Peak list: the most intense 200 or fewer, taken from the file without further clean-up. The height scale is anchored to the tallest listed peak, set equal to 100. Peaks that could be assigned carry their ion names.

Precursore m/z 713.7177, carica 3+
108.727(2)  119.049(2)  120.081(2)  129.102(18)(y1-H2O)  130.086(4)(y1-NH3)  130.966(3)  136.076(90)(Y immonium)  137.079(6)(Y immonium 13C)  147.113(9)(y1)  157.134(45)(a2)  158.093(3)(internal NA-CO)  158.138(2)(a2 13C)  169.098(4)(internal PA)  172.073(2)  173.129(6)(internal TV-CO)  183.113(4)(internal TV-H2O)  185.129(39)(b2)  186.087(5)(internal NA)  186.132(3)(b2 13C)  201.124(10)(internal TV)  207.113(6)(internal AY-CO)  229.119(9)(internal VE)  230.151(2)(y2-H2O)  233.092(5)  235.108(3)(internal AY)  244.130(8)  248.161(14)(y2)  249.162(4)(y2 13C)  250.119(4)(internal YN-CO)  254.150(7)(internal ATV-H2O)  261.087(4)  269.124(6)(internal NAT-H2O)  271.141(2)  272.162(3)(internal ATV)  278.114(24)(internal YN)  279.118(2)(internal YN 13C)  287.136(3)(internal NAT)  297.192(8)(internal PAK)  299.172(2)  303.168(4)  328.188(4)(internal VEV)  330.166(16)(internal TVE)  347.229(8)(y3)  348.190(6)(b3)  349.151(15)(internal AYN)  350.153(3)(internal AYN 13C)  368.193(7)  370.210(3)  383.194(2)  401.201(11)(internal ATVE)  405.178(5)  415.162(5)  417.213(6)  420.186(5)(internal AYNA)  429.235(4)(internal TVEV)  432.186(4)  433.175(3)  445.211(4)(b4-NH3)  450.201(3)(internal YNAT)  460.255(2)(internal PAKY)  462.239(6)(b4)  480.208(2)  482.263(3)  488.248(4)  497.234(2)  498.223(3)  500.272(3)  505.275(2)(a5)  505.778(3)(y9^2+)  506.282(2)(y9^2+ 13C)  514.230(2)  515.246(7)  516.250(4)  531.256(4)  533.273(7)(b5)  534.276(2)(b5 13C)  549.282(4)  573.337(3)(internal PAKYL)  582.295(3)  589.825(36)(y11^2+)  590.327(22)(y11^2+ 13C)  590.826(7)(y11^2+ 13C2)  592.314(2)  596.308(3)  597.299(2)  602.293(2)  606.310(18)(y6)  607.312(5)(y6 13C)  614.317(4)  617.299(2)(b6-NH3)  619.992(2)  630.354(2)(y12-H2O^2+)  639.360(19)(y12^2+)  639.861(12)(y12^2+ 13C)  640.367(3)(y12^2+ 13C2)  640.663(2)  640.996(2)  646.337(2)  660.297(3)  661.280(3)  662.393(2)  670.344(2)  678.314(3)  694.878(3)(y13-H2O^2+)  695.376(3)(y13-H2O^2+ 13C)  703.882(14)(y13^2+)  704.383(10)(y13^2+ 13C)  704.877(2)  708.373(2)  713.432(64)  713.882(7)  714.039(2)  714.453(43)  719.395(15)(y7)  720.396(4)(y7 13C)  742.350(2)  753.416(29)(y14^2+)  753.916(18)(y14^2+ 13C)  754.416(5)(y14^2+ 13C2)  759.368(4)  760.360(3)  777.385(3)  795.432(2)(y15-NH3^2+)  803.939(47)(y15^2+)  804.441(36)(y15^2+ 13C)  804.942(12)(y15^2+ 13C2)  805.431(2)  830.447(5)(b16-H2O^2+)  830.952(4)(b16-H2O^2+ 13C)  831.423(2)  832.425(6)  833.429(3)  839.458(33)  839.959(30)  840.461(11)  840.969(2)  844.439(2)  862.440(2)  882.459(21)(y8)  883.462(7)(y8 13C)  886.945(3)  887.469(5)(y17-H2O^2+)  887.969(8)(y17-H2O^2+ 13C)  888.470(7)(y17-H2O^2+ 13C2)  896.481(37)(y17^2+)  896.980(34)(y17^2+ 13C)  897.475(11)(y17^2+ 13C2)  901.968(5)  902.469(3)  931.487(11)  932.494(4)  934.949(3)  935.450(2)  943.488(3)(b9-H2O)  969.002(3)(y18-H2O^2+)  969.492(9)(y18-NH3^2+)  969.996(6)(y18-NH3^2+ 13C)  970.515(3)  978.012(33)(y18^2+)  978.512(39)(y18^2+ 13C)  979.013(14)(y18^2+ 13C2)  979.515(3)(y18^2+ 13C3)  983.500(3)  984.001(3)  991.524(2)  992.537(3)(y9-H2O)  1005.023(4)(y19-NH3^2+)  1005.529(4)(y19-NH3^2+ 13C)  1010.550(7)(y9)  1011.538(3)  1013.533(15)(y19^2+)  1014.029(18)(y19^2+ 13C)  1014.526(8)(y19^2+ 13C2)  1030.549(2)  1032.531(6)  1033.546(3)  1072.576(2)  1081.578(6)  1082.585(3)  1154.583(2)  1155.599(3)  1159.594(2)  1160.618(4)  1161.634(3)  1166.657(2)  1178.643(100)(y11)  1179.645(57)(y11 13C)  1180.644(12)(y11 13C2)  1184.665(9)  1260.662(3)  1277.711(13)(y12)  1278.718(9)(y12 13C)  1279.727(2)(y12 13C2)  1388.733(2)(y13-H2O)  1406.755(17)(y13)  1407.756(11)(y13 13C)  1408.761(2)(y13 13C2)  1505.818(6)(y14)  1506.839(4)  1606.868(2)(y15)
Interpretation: LAYNATVEVPAKYLGSDVTK
How sure: 99%
Other contenders: none in contention
Modified residues: none
Molecular formula: C97H155N23O31
Calculated monoisotopic mass: 2138.1259 Da
Precursor error: +2.5 ppm
Intensity explained: 74%
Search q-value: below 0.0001
Protein: Putative outer membrane protein (Celly_1932, F0RD54)
Location: 749-768
Organism: Cellulophaga lytica

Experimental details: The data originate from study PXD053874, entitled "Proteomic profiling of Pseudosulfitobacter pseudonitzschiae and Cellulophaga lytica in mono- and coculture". Species listed for the study: Cellulophaga lytica and Pseudosulfitobacter pseudonitzschiae. The sample: material: cells from agar colonies; medium: RMAR agar (1.2% agar). Enzymatic digestion was performed using trypsin. Acquired on Orbitrap Exploris 480 with HCD.